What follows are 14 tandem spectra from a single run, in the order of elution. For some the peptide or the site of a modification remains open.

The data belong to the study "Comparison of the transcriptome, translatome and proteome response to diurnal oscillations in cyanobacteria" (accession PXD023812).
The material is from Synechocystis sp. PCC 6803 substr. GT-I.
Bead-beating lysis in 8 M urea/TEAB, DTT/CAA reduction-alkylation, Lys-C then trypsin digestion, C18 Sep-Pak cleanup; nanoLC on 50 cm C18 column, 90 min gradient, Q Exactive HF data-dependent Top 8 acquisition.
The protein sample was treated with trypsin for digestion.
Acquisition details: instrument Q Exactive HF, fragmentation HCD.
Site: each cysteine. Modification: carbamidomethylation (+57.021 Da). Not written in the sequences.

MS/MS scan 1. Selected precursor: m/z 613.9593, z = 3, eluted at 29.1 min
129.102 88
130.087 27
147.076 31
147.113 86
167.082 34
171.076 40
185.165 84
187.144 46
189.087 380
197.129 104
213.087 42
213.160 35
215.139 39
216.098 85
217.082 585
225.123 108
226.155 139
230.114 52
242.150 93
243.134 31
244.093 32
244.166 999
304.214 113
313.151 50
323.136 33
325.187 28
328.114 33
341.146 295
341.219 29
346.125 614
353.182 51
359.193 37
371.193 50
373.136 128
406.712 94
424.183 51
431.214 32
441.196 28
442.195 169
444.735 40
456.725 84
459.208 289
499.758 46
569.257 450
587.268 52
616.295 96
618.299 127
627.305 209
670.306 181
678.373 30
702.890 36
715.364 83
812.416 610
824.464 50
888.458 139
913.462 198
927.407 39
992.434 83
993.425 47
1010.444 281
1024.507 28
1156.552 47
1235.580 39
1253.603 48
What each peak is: 147.113 y1; 244.166 y2; 359.193 y3; 616.295 y5; 715.364 y6; 812.416 y7; 406.712 y7^2+; 913.462 y8; 1156.552 y10; 1253.603 y11; 627.305 y11^2+; 217.082 b2; 346.125 b3; 459.208 b4; 587.268 b5; 927.407 b8; 129.102 y1-18; 130.087 y1-17; 226.155 y2-18; 618.299 y11-18^2+; 328.114 b3-18; 441.196 b4-18; 569.257 b5-18; 1010.444 b9-18; 189.087 a2; 431.214 a4; 197.129 int(PV); 213.087 int(PN(+0.98)); 215.139 int(EL-28); 216.098 int(N(+0.98)Q-28); 225.123 int(EL-18); 230.114 int(QT); 242.150 int(LQ); 243.134 int(EL); 244.093 int(N(+0.98)Q); 325.187 int(PVQ); 341.146 int(QPN(+0.98)); 353.182 int(ELQ-18); 371.193 int(ELQ); 373.136 int(QED); 442.195 int(PN(+0.98)QT)
Top candidate: SEELQPN(+0.98)QTPVQEDPK
Probability correct: 0.85
Next best: SEELQPNQ(+0.98)TPVQEDPK (0.10)
Too few site-determining ions to place the modification firmly.
Error: +1.4 ppm | Explained intensity: 84% | Bond coverage: 12 of 15 | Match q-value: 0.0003 | Protein: High light-inducible protein HliD (hliD, P72932) | Protein positions: 2-17 | Organism: Synechocystis sp.

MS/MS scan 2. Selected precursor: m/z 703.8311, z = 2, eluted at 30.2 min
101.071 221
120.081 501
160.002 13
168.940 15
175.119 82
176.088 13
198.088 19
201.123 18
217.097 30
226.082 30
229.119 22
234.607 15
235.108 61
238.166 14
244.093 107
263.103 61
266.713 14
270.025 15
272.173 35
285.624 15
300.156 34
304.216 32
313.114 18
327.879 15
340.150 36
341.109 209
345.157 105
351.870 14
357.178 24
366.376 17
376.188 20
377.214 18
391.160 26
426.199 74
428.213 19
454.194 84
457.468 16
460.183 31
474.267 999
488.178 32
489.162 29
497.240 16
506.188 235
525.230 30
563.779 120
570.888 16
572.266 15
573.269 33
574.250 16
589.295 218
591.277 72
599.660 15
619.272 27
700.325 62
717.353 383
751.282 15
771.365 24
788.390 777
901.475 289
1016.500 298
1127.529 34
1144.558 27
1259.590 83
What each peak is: 175.119 y1; 377.214 y3; 474.267 y4; 589.295 y5; 717.353 y6; 788.390 y7; 901.475 y8; 1016.500 y9; 1144.558 y10; 1259.590 y11; 263.103 b2; 391.160 b3; 506.188 b4; 619.272 b5; 572.266 y5-17; 700.325 y6-17; 771.365 y7-17; 1127.529 y10-17; 563.779 y10-18^2+; 488.178 b4-18; 489.162 b4-17; 235.108 a2; 591.277 a5; 201.123 int(DL-28); 226.082 int(S(+27.99)Q-18); 229.119 int(DL); 244.093 int(S(+27.99)Q); 300.156 int(DLA); 357.178 int(QDL); 428.213 int(QDLA); 101.071 Imm-Q; 120.081 Imm-F
Top candidate: FS(+27.99)QDLAQDPTTR
Probability correct: 0.85
Error: +0.2 ppm | Explained intensity: 83% | Bond coverage: 10 of 11 | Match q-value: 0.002 | Protein: Photosystem I P700 chlorophyll a apoprotein A2 (psaB, P29255) | Protein positions: 8-19 | Organism: Synechocystis sp.

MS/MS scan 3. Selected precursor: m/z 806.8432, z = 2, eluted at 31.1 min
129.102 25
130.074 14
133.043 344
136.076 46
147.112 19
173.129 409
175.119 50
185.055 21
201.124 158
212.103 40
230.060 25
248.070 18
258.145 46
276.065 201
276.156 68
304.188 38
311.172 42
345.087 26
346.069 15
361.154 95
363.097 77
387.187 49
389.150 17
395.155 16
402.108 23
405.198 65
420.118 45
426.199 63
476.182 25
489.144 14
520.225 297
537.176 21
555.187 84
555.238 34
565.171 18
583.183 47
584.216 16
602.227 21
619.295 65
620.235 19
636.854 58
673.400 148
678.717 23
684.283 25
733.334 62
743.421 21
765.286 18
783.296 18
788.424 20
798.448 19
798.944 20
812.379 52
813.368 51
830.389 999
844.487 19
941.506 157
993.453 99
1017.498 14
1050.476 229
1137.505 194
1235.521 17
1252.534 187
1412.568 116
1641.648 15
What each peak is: 147.112 y1; 276.156 y2; 405.198 y3; 520.225 y4; 619.295 y5; 733.334 y6; 830.389 y7; 993.453 y8; 1050.476 y9; 1137.505 y10; 1252.534 y11; 1412.568 y12; 201.124 b2; 361.154 b3; 476.182 b4; 620.235 b6; 783.296 b7; 129.102 y1-18; 258.145 y2-18; 387.187 y3-18; 812.379 y7-18; 813.368 y7-17; 602.227 b6-18; 765.286 b7-18; 173.129 a2; 212.103 int(PN); 248.070 int(CD-28); 276.065 int(CD); 311.172 int(PNV); 345.087 int(CDS-18); 363.097 int(CDS); 389.150 int(LCD); 420.118 int(CDSG); 426.199 int(PNVN(+0.98)); 555.238 int(PNVN(+0.98)E); 684.283 int(PNVN(+0.98)EE); 133.043 Imm-C(cam); 136.076 Imm-Y
Top candidate: SLCDSGYPNVN(+0.98)EEK
Probability correct: 0.99
Error: -0.3 ppm | Explained intensity: 82% | Bond coverage: 12 of 13 | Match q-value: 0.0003 | Protein: magnesium chelatase (chlH, P73020) | Protein positions: 873-886 | Organism: Synechocystis sp.

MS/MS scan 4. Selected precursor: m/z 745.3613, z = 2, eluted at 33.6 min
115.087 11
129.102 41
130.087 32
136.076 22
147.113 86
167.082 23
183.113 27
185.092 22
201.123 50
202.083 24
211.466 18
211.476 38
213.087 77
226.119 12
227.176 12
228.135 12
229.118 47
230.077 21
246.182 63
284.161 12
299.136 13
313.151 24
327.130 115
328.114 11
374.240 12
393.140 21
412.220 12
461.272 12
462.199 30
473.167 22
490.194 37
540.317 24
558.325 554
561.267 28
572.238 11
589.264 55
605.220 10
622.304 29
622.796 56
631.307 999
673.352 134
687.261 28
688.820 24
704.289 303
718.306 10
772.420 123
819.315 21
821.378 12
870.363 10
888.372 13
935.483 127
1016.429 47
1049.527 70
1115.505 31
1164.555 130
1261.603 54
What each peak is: 147.113 y1; 246.182 y2; 374.240 y3; 461.272 y4; 558.325 y5; 673.352 y6; 772.420 y7; 935.483 y8; 1049.527 y9; 1164.555 y10; 1261.603 y11; 631.307 y11^2+; 688.820 y12^2+; 229.118 b2; 718.306 b6; 129.102 y1-18; 130.087 y1-17; 540.317 y5-18; 622.304 y11-18^2+; 622.796 y11-17^2+; 201.123 a2; 167.082 int(PS-18); 185.092 int(PS); 202.083 int(N(+0.98)N-28); 213.087 int(DP); 228.135 int(QV); 230.077 int(N(+0.98)N); 313.151 int(PSQ); 327.130 int(PN(+0.98)N); 328.114 int(DPN(+0.98)); 393.140 int(N(+0.98)NY); 412.220 int(PSQV); 490.194 int(PN(+0.98)NY); 589.264 int(PN(+0.98)NYV); 704.289 int(PN(+0.98)NYVD); 136.076 Imm-Y
Top candidate: IDPN(+0.98)NYVDPSQVK
Probability correct: 0.98
Error: -1.1 ppm | Explained intensity: 89% | Bond coverage: 12 of 12 | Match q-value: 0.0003 | Protein: Slr2144 protein (slr2144, P73681) | Protein positions: 246-258 | Organism: Synechocystis sp.

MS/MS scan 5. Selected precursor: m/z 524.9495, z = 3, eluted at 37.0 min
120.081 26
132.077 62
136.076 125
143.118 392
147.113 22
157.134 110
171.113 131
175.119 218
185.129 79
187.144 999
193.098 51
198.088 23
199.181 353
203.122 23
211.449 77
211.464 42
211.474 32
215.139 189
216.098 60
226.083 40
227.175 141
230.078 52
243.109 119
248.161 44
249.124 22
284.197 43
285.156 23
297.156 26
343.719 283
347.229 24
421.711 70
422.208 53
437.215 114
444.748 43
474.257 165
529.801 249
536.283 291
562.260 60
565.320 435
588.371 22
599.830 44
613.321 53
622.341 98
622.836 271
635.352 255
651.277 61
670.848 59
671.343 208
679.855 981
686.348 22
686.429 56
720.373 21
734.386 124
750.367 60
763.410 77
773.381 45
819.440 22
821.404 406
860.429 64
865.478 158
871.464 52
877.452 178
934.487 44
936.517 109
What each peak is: 175.119 y1; 686.429 y5; 343.719 y5^2+; 444.748 y7^2+; 529.801 y9^2+; 565.320 y10^2+; 622.836 y11^2+; 679.855 y12^2+; 215.139 b2; 871.464 y7-17; 670.848 y12-18^2+; 671.343 y12-17^2+; 187.144 a2; 143.118 int(GI-28); 171.113 int(GI); 230.078 int(NN(+0.98))
Top candidate: TLNN(+0.98)AGISDIRIER
Probability correct: 0.75
Next best: TLN(+0.98)NAGISDIRIER (0.25)
Too few site-determining ions to place the modification firmly.
Protein: Small ribosomal subunit protein uS3 (rpsC, P73314) | Protein positions: 46-59 | Organism: Synechocystis sp.

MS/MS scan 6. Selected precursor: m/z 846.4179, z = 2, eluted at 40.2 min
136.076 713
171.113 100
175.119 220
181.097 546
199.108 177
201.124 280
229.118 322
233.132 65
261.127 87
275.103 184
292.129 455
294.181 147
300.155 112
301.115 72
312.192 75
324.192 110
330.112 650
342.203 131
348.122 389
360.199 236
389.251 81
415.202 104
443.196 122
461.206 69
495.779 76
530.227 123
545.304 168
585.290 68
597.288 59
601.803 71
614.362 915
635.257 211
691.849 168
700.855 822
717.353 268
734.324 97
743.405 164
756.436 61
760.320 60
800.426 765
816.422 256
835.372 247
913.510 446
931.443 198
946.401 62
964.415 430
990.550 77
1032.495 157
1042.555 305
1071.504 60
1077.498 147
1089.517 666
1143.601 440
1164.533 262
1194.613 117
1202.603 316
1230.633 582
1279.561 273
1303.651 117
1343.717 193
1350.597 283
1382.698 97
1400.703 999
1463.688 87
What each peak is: 175.119 y1; 389.251 y3; 614.362 y6; 743.405 y7; 800.426 y8; 913.510 y9; 1042.555 y10; 1143.601 y11; 1230.633 y12; 1343.717 y13; 348.122 b3; 461.206 b4; 330.112 b3-18; 443.196 b4-18; 530.227 b5-18; 585.290 b6-64; 760.320 b7-18; 300.155 int(ELG)
Top candidate: EAM(+15.99)LSTELGEPGATIR picked at isotope +1
Probability correct: 0.99
Explained intensity: 35% | Bond coverage: 10 of 15 | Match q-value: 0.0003 | Protein: UDP-3-O-acyl-N-acetylglucosamine deacetylase (lpxC, P72988) | Protein positions: 57-72 | Organism: Synechocystis sp.

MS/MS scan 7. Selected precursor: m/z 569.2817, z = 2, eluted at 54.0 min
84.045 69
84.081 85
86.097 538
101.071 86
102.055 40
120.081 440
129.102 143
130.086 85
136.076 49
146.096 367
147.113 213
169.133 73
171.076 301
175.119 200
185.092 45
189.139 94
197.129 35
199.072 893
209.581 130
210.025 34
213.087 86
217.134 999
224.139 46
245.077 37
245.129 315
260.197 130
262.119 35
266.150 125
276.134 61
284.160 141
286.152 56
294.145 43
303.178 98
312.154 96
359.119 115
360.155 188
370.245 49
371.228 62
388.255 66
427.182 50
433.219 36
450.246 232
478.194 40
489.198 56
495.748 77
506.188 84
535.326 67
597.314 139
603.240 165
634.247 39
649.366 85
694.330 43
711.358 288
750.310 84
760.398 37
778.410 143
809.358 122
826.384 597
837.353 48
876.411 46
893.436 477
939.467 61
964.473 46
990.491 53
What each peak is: 147.113 y1; 260.197 y2; 388.255 y3; 535.326 y4; 649.366 y5; 778.410 y6; 893.436 y7; 964.473 y8; 245.129 b2; 360.155 b3; 489.198 b4; 603.240 b5; 750.310 b6; 129.102 y1-18; 130.086 y1-17; 370.245 y3-18; 371.228 y3-17; 760.398 y6-18; 876.411 y7-17; 146.096 a1; 217.134 a2; 245.077 int(DE); 262.119 int(NF); 276.134 int(FQ); 359.119 int(DEN); 506.188 int(DENF); 84.045 Imm-E-18; 84.081 Imm-K-17; 86.097 Imm-L/I; 101.071 Imm-Q; 102.055 Imm-E; 120.081 Imm-F
Top candidate: (+26.02)-FADENFQLK
Probability correct: 0.85
Error: -1.2 ppm | Explained intensity: 55% | Bond coverage: 8 of 8 | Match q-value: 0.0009 | Protein: Peptidyl-prolyl cis-trans isomerase slr1251 (slr1251, P73789) | Protein positions: 89-97 | Organism: Synechocystis sp.

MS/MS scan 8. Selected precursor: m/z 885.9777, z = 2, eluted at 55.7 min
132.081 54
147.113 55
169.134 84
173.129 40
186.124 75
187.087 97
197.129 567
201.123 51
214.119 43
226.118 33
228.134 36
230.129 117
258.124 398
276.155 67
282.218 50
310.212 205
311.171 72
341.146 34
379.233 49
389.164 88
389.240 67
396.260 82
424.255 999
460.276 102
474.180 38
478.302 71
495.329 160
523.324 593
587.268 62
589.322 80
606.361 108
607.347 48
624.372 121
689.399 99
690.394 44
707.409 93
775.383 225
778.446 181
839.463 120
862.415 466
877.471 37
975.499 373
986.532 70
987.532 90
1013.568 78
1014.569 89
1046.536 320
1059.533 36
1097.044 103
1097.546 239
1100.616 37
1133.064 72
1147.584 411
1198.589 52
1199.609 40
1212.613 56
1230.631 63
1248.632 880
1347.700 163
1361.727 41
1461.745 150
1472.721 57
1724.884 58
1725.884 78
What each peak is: 147.113 y1; 276.155 y2; 389.240 y3; 460.276 y4; 589.322 y5; 775.383 y7; 862.415 y8; 975.499 y9; 1046.536 y10; 1147.584 y11; 1248.632 y12; 1347.700 y13; 1461.745 y14; 197.129 b2; 310.212 b3; 424.255 b4; 523.324 b5; 624.372 b6; 1230.631 y12-18; 606.361 b6-18; 607.347 b6-17; 707.409 b7-18; 778.446 b8-18; 169.134 a2; 282.218 a3; 396.260 a4; 495.329 a5; 877.471 p-17^2+; 173.129 int(VT-28); 186.124 int(NV-28); 201.123 int(VT); 214.119 int(NV); 228.134 int(IN)
Top candidate: (+26.02)-LGINVTTAISGEEALEK
Probability correct: 0.90
Error: -0.1 ppm | Explained intensity: 73% | Bond coverage: 14 of 16 | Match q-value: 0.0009 | Protein: CheY subfamily (sll0039, Q55447) | Protein positions: 24-40 | Organism: Synechocystis sp.

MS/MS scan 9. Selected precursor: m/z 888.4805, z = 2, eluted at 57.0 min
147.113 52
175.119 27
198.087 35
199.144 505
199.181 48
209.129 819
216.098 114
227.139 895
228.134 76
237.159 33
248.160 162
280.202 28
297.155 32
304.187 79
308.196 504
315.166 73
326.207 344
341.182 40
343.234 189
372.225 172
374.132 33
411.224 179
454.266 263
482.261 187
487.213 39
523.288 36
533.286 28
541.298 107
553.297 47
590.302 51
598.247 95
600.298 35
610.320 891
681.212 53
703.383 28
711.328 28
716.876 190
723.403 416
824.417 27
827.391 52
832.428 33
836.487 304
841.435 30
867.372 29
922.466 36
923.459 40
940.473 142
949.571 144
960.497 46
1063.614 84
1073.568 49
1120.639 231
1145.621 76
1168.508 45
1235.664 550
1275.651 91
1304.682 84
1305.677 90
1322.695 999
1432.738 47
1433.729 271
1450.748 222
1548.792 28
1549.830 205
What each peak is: 175.119 y1; 533.286 y4; 590.302 y5; 703.383 y6; 832.428 y7; 960.497 y8; 1073.568 y9; 1275.651 y11; 1548.792 y14; 1322.695 b13-17; 199.181 a2
Top candidate: LITTAMALQELGPNFR picked at isotope +1
Probability correct: 0.70

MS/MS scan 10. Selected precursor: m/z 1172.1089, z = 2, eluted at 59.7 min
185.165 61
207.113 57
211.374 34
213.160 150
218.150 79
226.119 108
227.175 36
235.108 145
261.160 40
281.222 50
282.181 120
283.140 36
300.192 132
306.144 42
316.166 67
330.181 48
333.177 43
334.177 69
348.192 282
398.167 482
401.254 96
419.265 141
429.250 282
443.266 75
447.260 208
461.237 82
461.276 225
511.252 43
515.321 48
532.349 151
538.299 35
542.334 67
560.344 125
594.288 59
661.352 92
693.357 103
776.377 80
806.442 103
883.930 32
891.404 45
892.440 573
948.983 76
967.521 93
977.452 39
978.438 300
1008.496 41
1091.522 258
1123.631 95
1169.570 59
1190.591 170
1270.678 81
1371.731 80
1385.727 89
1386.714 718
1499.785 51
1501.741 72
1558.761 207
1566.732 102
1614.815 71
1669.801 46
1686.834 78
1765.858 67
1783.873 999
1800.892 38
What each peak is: 218.150 y2; 333.177 y3; 461.237 y5; 661.352 y7; 776.377 y8; 891.404 y9; 978.438 y10; 1091.522 y11; 1190.591 y12; 1386.714 y14; 1501.741 y15; 1558.761 y16; 1686.834 y17; 1783.873 y18; 892.440 y18^2+; 948.983 y19^2+; 213.160 b2; 300.192 b3; 447.260 b4; 560.344 b5; 1669.801 y17-17; 1765.858 y18-18; 883.930 y18-17^2+; 282.181 b3-18; 429.250 b4-18; 542.334 b5-18; 185.165 a2; 419.265 a4; 532.349 a5; 207.113 int(SF-28); 226.119 int(PQ); 235.108 int(SF); 261.160 int(FL); 283.140 int(PQG); 316.166 int(VSF-18); 330.181 int(SFL-18); 334.177 int(VSF); 348.192 int(SFL); 398.167 int(PQGD); 594.288 int(PQGDPV)
Top candidate: LVSFLPQGDPVVISDDSLGAN(+0.98)AK
Probability correct: 0.99
Error: +1.1 ppm | Explained intensity: 80% | Bond coverage: 17 of 22 | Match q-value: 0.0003 | Protein: Slr1276 protein (slr1276, P74188) | Protein positions: 136-158 | Organism: Synechocystis sp.

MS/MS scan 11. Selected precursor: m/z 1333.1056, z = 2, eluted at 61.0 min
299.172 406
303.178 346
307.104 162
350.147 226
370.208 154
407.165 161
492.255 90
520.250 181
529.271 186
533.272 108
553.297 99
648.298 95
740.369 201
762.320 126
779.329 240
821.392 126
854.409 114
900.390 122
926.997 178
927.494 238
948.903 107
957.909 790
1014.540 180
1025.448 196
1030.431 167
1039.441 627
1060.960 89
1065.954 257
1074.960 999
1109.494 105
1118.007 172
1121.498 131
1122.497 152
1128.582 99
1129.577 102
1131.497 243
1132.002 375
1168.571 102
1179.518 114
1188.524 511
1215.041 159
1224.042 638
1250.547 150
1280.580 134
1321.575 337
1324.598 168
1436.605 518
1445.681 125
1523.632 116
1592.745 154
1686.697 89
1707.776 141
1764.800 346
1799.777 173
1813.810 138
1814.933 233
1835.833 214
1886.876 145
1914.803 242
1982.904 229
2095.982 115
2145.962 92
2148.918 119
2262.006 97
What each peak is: 1122.497 b11; 1436.605 b14; 1523.632 b15; 762.320 b15^2+; 1686.697 b16; 1799.777 b17; 900.390 b17^2+; 1914.803 b18; 957.909 b18^2+; 1039.441 b19^2+; 2148.918 b20; 1074.960 b20^2+; 2262.006 b21; 1131.497 b21^2+; 1188.524 b22^2+; 1224.042 b23^2+; 1280.580 b24^2+; 1982.904 y18-18; 948.903 b18-18^2+; 1030.431 b19-18^2+; 1065.954 b20-18^2+; 1179.518 b22-18^2+; 1215.041 b23-18^2+; 1324.598 p-17^2+; 299.172 int(AIN); 370.208 int(AINA); 1132.002 b21^2+ iso1
Top candidate: ANHGLS(+27.99)GDARDEANSYLDYAINALS
Probability correct: 0.70

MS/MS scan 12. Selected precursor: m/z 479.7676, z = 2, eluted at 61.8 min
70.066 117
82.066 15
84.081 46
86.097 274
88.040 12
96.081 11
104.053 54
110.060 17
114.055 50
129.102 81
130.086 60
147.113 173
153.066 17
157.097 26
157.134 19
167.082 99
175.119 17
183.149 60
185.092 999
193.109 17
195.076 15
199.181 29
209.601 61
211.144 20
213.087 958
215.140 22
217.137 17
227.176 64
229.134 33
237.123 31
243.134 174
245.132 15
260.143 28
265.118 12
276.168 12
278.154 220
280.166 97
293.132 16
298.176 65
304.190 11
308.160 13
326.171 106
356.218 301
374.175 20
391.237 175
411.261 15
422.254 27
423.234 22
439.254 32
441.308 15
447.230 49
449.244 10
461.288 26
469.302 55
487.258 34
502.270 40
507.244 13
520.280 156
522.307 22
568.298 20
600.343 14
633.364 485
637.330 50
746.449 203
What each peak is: 147.113 y1; 278.154 y2; 391.237 y3; 520.280 y4; 633.364 y5; 746.449 y6; 213.087 b2; 326.171 b3; 439.254 b4; 568.298 b5; 129.102 y1-18; 130.086 y1-17; 260.143 y2-18; 502.270 y4-18; 195.076 b2-18; 308.160 b3-18; 114.055 a1; 185.092 a2; 298.176 a3; 411.261 a4; 199.181 int(IL-28); 215.140 int(LE-28); 217.137 int(LM-28); 227.176 int(IL); 243.134 int(LE); 245.132 int(LM); 356.218 int(ILE); 374.175 int(ELM); 469.302 int(ILEL); 487.258 int(LELM); 84.081 Imm-K-17; 86.097 Imm-L/I; 88.040 Imm-D; 104.053 Imm-M
Top candidate: (+26.02)-DAILELMK
Probability correct: 0.75

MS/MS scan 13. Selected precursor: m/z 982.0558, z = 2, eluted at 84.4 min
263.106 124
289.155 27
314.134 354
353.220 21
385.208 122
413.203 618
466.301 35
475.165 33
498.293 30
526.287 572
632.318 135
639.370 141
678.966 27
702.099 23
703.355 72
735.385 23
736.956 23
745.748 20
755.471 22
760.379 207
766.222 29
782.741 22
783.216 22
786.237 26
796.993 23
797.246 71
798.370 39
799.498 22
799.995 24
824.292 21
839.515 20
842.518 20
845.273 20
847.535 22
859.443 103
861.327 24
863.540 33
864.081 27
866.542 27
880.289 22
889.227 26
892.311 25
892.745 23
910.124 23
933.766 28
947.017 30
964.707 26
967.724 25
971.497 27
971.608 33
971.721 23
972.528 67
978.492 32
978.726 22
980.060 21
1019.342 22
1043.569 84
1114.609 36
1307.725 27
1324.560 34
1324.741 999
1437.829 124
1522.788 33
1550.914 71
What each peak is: 632.318 y5; 703.355 y6; 760.379 y7; 859.443 y8; 972.528 y9; 1043.569 y10; 1114.609 y11; 1324.741 y13; 1437.829 y14; 1550.914 y15; 314.134 b3; 413.203 b4; 526.287 b5; 639.370 b6; 1307.725 y13-17; 385.208 a4; 498.293 a5; 353.220 int(PLAA); 466.301 int(PLAAL)
Top candidate: (+26.02)-TADVIIPLAALVGAPLCSR
Probability correct: 0.90
Error: -0.1 ppm | Explained intensity: 75% | Bond coverage: 11 of 18 | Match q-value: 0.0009 | Protein: HrEpiB (sll0576, P74729) | Protein positions: 70-88 | Organism: Synechocystis sp.

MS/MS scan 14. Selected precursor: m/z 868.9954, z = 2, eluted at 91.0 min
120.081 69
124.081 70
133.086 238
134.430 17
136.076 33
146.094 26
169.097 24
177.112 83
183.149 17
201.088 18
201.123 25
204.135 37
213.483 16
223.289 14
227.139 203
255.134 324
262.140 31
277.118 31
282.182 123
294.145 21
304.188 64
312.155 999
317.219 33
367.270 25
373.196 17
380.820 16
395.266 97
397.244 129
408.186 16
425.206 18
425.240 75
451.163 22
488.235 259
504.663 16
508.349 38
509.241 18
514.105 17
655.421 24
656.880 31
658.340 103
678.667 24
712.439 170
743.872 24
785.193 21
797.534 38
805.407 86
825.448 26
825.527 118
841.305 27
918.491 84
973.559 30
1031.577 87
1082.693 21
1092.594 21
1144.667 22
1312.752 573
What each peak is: 262.140 y2; 488.235 y4; 658.340 y6; 805.407 y7; 918.491 y8; 1031.577 y9; 1144.667 y10; 1312.752 y12; 656.880 y12^2+; 255.134 b2; 312.155 b3; 425.240 b4; 294.145 b3-18; 227.139 a2; 397.244 a4; 169.097 int(PA); 282.182 int(IPA); 395.266 int(IPAI); 508.349 int(PAIIL); 655.421 int(PAIILF); 120.081 Imm-F
Top candidate: (+26.02)-DLGIPAIILFGIPEDK
Probability correct: 0.85
Error: +0.1 ppm | Explained intensity: 71% | Bond coverage: 10 of 15 | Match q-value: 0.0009 | Protein: Delta-aminolevulinic acid dehydratase (hemB, P77969) | Protein positions: 69-84 | Organism: Synechocystis sp.